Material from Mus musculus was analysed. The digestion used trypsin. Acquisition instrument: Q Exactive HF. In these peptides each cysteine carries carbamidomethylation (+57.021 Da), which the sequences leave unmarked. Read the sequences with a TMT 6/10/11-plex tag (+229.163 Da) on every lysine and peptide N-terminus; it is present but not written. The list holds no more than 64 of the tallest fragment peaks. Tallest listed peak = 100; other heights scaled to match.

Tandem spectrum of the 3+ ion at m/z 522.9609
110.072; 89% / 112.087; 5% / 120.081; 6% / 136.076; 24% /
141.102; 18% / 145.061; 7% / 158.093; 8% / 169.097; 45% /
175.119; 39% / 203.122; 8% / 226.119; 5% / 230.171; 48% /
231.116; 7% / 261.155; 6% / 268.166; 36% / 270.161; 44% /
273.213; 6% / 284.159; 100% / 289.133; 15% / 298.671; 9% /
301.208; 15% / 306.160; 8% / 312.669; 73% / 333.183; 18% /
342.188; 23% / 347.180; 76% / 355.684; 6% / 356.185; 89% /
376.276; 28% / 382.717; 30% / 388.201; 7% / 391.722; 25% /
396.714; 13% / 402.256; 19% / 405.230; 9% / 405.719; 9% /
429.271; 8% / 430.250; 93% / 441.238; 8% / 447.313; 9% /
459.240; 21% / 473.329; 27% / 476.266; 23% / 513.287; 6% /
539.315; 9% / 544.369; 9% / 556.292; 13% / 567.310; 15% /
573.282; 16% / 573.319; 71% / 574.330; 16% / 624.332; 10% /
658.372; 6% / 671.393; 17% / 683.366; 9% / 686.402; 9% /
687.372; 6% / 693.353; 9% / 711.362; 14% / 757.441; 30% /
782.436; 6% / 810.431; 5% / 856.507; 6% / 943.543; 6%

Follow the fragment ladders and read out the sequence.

For precursor m/z 522.9609 and charge 3+: neutral mass 1565.861 Da.

Series: y; read from: C-terminus; start: water plus a proton (19.018):
y1 175.119: +156.101 = R
y2 306.160: +131.041 = M
y3 405.230: +99.070 = V
y4 476.266: +71.036 = A
y5 573.319: +97.053 = P
y6 686.402: +113.083 = L/I
y7 757.441: +71.039 = A
y8 856.507: +99.066 = V
y9 943.543: +87.036 = S
Last y -> MH+ (whole peptide): 623.33 = an unread stretch

Reading from the N-terminal end, the b series starts at a proton (1.007):
b1 301.208: +300.201 = A with the terminal +229.16
b2 430.250: +129.042 = E
b3 567.310: +137.060 = H
b4 624.332: +57.022 = G
b5 711.362: +87.030 = S
b6 810.431: +99.069 = V

Matched peptide: AEHGSVALPAVMR. Calculated mass: 1565.855 Da. These steps cannot tell L from I.

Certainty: 0.99
Interpreted peaks: 110.072 (imm(H)), 112.087 (imm(R-NH3)), 141.102 (int. PA-CO), 145.061 (int. GS), 158.093 (y1-NH3), 169.097 (int. PA), 175.119 (y1), 203.122 (int. VM-CO), 230.171 (cleaved tag), 231.116 (int. VM), 268.166 (int. PAV), 273.213 (a1), 284.159 (b3++), 289.133 (y2-NH3), 301.208 (b1), 306.160 (y2), 312.669 (b4++), 347.180 (b5-H2O++), 356.185 (b5++), 388.201 (y3-NH3), 396.714 (b6-H2O++), 402.256 (a2), 405.230 (y3), 405.719 (b6++), 430.250 (b2), 441.238 (b7++), 459.240 (y4-NH3), 476.266 (y4), 539.315 (a3), 556.292 (y5-NH3), 567.310 (b3), 573.319 (y5), 624.332 (b4), 683.366 (a5), 686.402 (y6), 693.353 (b5-H2O), 711.362 (b5), 757.441 (y7), 782.436 (a6), 810.431 (b6), 856.507 (y8), 943.543 (y9)